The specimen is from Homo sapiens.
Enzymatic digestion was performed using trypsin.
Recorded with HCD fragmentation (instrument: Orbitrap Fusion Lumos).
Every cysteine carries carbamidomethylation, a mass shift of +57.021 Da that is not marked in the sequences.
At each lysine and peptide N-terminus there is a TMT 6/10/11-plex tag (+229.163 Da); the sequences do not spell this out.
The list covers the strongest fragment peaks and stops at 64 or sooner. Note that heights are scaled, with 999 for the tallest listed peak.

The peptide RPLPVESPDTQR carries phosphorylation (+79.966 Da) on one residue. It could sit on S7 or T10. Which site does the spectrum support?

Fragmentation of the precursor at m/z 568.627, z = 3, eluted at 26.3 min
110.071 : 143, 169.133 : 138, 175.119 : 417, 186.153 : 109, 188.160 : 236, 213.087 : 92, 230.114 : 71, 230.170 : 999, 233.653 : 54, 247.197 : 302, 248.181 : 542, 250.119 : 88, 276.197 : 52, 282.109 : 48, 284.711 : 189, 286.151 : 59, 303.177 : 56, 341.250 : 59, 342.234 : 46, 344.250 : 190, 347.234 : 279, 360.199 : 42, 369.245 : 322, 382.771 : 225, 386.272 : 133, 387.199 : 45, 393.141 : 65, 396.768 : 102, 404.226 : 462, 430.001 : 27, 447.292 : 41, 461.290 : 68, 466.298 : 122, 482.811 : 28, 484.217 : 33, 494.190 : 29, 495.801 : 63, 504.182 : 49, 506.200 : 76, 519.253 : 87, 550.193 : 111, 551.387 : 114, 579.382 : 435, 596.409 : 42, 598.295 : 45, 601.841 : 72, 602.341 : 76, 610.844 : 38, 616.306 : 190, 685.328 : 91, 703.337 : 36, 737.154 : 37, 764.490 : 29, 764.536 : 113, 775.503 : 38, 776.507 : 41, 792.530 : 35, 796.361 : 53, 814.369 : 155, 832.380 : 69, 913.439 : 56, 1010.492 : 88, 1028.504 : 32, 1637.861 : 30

y3 at 404.226, y4 at 519.253 and y5 at 616.306 can be matched with the modification on S7, but not with it on T10. The peptide is RPLPVES(ph)PDTQR; the site is S7.

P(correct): 0.99
Interpreted peaks: 175.119 (y1); 230.170 (intact tag); 233.653 (b2-NH3^2); 286.151 (y2-NH3); 303.177 (y2); 347.234 (b4^2); 386.272 (b1); 387.199 (y3-NH3); 396.768 (b5^2); 404.226 (y3); 461.290 (b6^2); 466.298 (b2-NH3); 495.801 (b7-H3PO4^2); 519.253 (y4); 579.382 (b3-NH3); 596.409 (b3); 598.295 (y5-H2O); 601.841 (b9-H3PO4^2); 602.341 (b9-H3PO4^2 13C); 616.306 (y5); 685.328 (y6-H3PO4); 764.536 (a5); 775.503 (b5-NH3); 792.530 (b5); 814.369 (y7-H3PO4); 913.439 (y8-H3PO4); 1010.492 (y9-H3PO4)